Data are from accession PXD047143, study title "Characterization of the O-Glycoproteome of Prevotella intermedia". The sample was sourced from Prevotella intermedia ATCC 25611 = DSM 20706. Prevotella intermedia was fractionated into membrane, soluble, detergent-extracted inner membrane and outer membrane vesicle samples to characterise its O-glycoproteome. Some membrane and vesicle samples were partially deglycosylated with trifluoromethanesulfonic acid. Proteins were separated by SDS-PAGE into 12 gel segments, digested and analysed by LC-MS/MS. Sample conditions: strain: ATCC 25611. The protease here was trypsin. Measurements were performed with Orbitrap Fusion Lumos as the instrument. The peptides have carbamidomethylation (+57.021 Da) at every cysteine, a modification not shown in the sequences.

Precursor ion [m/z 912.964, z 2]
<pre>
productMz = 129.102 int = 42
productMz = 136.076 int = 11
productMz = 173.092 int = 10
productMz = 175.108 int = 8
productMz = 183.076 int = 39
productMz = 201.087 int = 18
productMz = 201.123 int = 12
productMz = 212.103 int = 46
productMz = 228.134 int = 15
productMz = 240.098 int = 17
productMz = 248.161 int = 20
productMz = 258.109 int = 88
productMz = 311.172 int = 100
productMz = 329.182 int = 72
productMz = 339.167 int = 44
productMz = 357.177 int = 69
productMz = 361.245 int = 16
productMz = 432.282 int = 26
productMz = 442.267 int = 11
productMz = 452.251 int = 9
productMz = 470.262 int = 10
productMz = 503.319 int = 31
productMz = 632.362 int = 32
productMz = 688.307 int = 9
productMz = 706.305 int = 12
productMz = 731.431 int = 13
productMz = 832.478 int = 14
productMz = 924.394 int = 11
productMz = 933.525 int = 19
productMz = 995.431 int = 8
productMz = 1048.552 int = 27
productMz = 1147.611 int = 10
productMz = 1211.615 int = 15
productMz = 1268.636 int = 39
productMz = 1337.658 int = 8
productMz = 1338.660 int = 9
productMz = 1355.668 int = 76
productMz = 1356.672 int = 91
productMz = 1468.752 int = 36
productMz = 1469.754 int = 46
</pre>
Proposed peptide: EAGVISGYDTTVEAALTK
Confidence in the match: 0.99
PTMs: none; Formula: C79H129N19O30; Calculated monoisotopic mass: 1823.9153 Da; Precursor neutral mass: 1823.913 Da
Peak labels:
| m/z | ion |
|---|---|
| 248.161 | y2 |
| 361.245 | y3 |
| 432.282 | y4 |
| 503.319 | y5 |
| 632.362 | y6 |
| 731.431 | y7 |
| 832.478 | y8 |
| 933.525 | y9 |
| 1048.552 | y10 |
| 1211.615 | y11 |
| 1268.636 | y12 |
| 1355.668 | y13 |
| 1468.752 | y14 |
| 201.087 | b2 |
| 258.109 | b3 |
| 357.177 | b4 |
| 470.262 | b5 |
| 129.102 | y1-H2O |
| 1337.658 | y13-H2O |
| 183.076 | b2-H2O |
| 240.098 | b3-H2O |
| 339.167 | b4-H2O |
| 452.251 | b5-H2O |
| 173.092 | a2 |
| 329.182 | a4 |
| 442.267 | a5 |
| 201.123 | internal IS |
| 228.134 | internal AGV |
| 136.076 | immonium Y |
| 1338.660 | y13-H2O isotope |
| 1356.672 | y13 isotope |
| 1469.754 | y14 isotope |